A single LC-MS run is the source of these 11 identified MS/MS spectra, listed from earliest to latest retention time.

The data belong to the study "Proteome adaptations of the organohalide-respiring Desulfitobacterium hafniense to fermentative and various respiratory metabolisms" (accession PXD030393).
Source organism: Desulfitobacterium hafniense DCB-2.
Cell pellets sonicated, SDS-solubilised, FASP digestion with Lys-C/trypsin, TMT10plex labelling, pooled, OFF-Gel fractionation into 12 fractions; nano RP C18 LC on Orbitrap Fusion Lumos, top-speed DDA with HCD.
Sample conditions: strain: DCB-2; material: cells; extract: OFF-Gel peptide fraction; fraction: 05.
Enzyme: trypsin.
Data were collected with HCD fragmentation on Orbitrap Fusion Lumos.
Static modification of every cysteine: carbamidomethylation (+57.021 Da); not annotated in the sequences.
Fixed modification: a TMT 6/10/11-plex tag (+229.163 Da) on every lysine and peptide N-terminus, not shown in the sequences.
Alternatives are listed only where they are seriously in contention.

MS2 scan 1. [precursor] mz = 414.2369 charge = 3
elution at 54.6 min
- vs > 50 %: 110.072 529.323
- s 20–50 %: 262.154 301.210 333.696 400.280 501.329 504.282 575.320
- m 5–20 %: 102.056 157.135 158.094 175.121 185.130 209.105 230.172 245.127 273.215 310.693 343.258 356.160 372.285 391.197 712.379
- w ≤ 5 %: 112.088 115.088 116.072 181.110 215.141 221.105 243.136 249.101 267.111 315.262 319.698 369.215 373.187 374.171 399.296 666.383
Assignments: E immonium at 102.056; H immonium at 110.072; R-NH3 immonium at 112.088; int. AL-CO at 157.135; y1-NH3 at 158.094; y1 at 175.121; int. HA-CO at 181.110; int. AL at 185.130; int. HA at 209.105; int. LE-CO at 215.141; intact tag at 230.172; int. LE at 243.136; y2-NH3 at 245.127; int. EH-H2O at 249.101; y2 at 262.154; int. EH at 267.111; a1 at 273.215; b1 at 301.210; b4++ at 333.696; b5++ at 369.215; a2 at 372.285; y3-H2O at 373.187; y3-NH3 at 374.171; y3 at 391.197; b2 at 400.280; a3 at 501.329; y4 at 504.282; b3 at 529.323; y5 at 575.320; b4 at 666.383; y6 at 712.379
Suggested sequence: AVEHALESR - 99%
Mass error: +9.2 ppm

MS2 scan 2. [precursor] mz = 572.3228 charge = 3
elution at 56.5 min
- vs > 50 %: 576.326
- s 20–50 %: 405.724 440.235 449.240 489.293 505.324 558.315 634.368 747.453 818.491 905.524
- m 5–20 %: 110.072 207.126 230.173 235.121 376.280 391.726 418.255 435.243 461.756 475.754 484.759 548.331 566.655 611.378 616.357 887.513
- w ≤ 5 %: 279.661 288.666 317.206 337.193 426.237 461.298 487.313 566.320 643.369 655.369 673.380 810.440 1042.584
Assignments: H immonium at 110.072; int. PH-CO at 207.126; intact tag at 230.173; int. PH at 235.121; b1 at 317.206; y1 at 376.280; b6++ at 405.724; b2 at 418.255; b7-H2O++ at 440.235; b7++ at 449.240; a3 at 461.298; b8-H2O++ at 475.754; b8++ at 484.759; y2-H2O at 487.313; b3 at 489.293; y2 at 505.324; a4 at 548.331; b4-H2O at 558.315; precursor-H2O+++ at 566.320; b4 at 576.326; y3-H2O at 616.357; y3 at 634.368; b5-H2O at 655.369; b5 at 673.380; y4 at 747.453; b6 at 810.440; y5 at 818.491; y6-H2O at 887.513; y6 at 905.524; y7 at 1042.584
Suggested sequence: STASPHSALEEK - 99%
Mass error: +9.5 ppm

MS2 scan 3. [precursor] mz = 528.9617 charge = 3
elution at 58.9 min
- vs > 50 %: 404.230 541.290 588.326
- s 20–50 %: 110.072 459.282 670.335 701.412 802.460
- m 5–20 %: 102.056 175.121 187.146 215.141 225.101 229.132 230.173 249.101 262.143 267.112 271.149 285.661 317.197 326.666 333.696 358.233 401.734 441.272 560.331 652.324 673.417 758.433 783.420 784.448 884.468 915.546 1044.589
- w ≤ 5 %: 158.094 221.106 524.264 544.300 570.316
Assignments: E immonium at 102.056; H immonium at 110.072; y1-NH3 at 158.094; y1 at 175.121; int. IT-CO at 187.146; int. IT at 215.141; int. HS at 225.101; y2-NH3 at 229.132; intact tag at 230.173; int. EH-H2O at 249.101; y5-H2O++ at 262.143; int. EH at 267.112; y5++ at 271.149; y3 at 317.197; y6-H2O++ at 326.666; b1 at 358.233; y4 at 404.230; b2-H2O at 441.272; b2 at 459.282; y5-NH3 at 524.264; y5 at 541.290; a3 at 560.331; b3-H2O at 570.316; b3 at 588.326; y6-H2O at 652.324; y6 at 670.335; a4 at 673.417; b4 at 701.412; y7 at 783.420; b5-H2O at 784.448; b5 at 802.460; y8 at 884.468; b6 at 915.546; b7 at 1044.589
Suggested sequence: QTEITLEHSAAR - 99%
Mass error: +10.2 ppm

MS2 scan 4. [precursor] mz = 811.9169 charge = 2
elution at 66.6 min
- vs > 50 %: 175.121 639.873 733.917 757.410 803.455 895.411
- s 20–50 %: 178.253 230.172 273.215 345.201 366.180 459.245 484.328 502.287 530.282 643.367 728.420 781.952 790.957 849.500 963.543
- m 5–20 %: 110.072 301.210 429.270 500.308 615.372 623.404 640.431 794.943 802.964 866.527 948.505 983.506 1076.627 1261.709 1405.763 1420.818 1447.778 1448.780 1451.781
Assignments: H immonium at 110.072; y1 at 175.121; intact tag at 230.172; a1 at 273.215; b1 at 301.210; b2 at 429.270; b3 at 500.308; b5 at 728.420; y7 at 895.411; b7 at 948.505
Suggested sequence: AQAIDYGHSFER - 99%
Mass error: +8.7 ppm
Looks chimeric with: DNALNPERPVLR [z=2] - b2 at 459.245; y4 at 484.328; b3 at 530.282; y5 at 640.431; b4 at 643.367; b5 at 757.410; y7 at 866.527; b7 at 983.506

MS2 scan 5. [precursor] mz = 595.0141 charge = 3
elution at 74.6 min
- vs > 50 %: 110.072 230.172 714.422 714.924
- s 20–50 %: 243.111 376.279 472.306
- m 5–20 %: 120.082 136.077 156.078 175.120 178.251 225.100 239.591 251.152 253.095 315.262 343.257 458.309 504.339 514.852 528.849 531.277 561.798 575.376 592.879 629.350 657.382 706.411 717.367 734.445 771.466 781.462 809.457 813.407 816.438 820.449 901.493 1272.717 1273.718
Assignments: H immonium at 110.072; y2-H2O at 225.100; intact tag at 230.172; y2 at 243.111; b4++ at 472.306; b5++ at 528.849; b6++ at 592.879; b8++ at 714.422; b8++ 13C at 714.924
Suggested sequence: VKQEIQQDLHS - 99%
Mass error: +9.1 ppm

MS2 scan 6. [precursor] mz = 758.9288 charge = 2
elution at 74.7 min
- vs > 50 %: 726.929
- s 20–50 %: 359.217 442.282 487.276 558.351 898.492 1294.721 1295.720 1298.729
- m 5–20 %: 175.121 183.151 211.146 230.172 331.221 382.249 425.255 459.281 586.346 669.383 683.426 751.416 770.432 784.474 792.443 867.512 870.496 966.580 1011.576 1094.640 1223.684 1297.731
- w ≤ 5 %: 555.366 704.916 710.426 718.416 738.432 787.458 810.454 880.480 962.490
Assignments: y1 at 175.121; intact tag at 230.172; a1 at 331.221; b1 at 359.217; y4-NH3 at 425.255; y4 at 442.282; a2 at 459.281; b2 at 487.276; y5 at 555.366; a3 at 558.351; b3 at 586.346; b4-CH4SO at 669.383; y6 at 683.426; precursor-CH4SO++ at 726.929; b5-CH4SO at 770.432; y7 at 784.474; y8-CH4SO at 867.512; b6-CH4SO at 898.492; b6 at 962.490; y9-CH4SO at 966.580; b7-CH4SO at 1011.576; y10-CH4SO at 1094.640
Suggested sequence: EQVM(+15.99)TQIPLGR - 99%
Mass error: +9.8 ppm

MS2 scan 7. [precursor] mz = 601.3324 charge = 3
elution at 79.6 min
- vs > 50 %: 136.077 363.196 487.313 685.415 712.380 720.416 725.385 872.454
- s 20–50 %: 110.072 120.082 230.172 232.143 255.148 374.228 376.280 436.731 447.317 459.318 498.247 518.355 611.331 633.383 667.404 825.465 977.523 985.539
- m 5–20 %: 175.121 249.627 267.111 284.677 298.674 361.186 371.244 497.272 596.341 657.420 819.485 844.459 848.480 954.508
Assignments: H immonium at 110.072; Y immonium at 136.077; y1 at 175.121; intact tag at 230.172; y2 at 232.143; y4++ at 249.627; int. HE at 267.111; y3 at 361.186; b2 at 374.228; a3 at 459.318; b3 at 487.313; y4 at 498.247; y5 at 611.331; a5 at 657.420; b5-H2O at 667.404; b5 at 685.415; y6 at 712.380; y7 at 825.465; b6 at 848.480; y8 at 954.508; b7 at 977.523
Suggested sequence: GSLPTYEITIHEGR - 99%
Mass error: +10.0 ppm

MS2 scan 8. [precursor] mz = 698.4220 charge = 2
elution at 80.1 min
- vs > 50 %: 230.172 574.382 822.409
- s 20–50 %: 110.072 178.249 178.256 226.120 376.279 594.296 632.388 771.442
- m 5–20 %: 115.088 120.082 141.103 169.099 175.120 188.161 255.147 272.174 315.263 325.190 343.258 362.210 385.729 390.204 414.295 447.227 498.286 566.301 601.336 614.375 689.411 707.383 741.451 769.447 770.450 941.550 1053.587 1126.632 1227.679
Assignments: F immonium at 120.082; intact tag at 230.172; a1 at 315.263; b1 at 343.258; y1 at 376.279; precursor-H2O++ at 689.411; y8 at 1053.587
Suggested sequence: IGATEATFK - 90%
Mass error: +8.5 ppm

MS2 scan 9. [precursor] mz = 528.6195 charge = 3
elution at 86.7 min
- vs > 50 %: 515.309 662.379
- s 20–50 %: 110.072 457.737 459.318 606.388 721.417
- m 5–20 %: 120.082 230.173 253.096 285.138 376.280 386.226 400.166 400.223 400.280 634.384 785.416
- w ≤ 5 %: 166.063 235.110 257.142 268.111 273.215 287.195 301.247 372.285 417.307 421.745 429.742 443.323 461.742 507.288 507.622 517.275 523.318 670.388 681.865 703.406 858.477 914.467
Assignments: H immonium at 110.072; F immonium at 120.082; intact tag at 230.173; int. HD at 253.096; int. FH-CO at 257.142; int. FH at 285.138; b1 at 287.195; a2 at 372.285; y1 at 376.280; int. DFH at 400.166; b5++ at 400.223; b2 at 400.280; y5-CH4SO++ at 429.742; b6++ at 457.737; y2-CH4SO at 459.318; y5++ at 461.742; precursor-CH4SO+++ at 507.288; b3 at 515.309; y2 at 523.318; y3-CH4SO at 606.388; a4 at 634.384; b4 at 662.379; y3 at 670.388; y4-CH4SO at 721.417; y4 at 785.416; y5-CH4SO at 858.477; b6 at 914.467
Suggested sequence: GLDFHDFM(+15.99)K - 99%
Mass error: +9.3 ppm

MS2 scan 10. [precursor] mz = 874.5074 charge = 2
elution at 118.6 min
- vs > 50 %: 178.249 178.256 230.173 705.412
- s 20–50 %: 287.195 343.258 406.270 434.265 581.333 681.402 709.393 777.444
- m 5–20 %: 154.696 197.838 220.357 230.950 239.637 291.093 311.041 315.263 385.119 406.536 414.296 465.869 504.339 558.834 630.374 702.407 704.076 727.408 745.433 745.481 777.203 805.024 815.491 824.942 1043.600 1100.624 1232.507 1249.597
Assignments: intact tag at 230.173; a1 at 315.263; b1 at 343.258; b2 at 414.296; b5 at 702.407; y7 at 705.412; b6 at 815.491; b8 at 1043.600; b9 at 1100.624
Suggested sequence: LASNSLLDGLVFGGR - 90%
Mass error: +9.8 ppm

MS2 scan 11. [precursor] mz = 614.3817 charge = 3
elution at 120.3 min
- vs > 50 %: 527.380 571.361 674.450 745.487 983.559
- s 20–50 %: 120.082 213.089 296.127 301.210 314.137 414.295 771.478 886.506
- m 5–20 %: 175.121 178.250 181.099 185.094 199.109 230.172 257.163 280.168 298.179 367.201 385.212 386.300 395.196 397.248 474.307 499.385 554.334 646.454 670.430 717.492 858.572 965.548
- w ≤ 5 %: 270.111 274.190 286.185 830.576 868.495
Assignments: F immonium at 120.082; y1 at 175.121; int. PT-H2O at 181.099; int. PD-CO at 185.094; int. PT at 199.109; int. PD at 213.089; intact tag at 230.172; y2-NH3 at 257.163; y2 at 274.190; int. TVP-H2O at 280.168; y5++ at 286.185; int. PDT-H2O at 296.127; int. TVP at 298.179; b1 at 301.210; int. PDT at 314.137; a2 at 386.300; int. VPTV at 397.248; b2 at 414.295; y4 at 474.307; a3 at 499.385; b3 at 527.380; y5-NH3 at 554.334; y5 at 571.361; a4 at 646.454; y6 at 670.430; b4 at 674.450; a5 at 717.492; b5 at 745.487; y7 at 771.478; a6 at 830.576; b6 at 858.572; y8-H2O at 868.495; y8 at 886.506; y9-H2O at 965.548; y9 at 983.559
Suggested sequence: AIIFALPDTVPTVVR - 99%
Mass error: +11.3 ppm